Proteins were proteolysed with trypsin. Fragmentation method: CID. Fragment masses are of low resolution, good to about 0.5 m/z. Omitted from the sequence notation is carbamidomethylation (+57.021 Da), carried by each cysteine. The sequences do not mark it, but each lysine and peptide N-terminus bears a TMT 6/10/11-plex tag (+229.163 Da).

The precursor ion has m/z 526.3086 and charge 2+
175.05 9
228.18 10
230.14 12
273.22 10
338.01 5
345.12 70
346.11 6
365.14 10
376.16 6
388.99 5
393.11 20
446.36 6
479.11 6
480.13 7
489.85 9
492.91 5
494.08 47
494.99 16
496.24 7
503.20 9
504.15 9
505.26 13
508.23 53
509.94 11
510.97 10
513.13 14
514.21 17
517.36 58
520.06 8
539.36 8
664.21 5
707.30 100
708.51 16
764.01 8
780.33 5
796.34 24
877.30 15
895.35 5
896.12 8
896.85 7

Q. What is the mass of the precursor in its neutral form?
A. Mass (neutral) 1050.603 Da, computed as (m/z − 1.00728) × 2.

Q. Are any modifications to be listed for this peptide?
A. No modification to report.

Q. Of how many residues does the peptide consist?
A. Peptide length = 8 residues.

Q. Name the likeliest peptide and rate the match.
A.
  DPAPPGLR (confidence 98%)

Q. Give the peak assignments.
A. y1 (175.05) | y3 or b1 (345.12) | b3-NH3 (496.24) | b3 (513.13) | prec-H2O^2+ (517.36) | y5 (539.36) | y7 (707.30) | b7 (877.30)

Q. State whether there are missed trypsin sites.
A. Count: 0.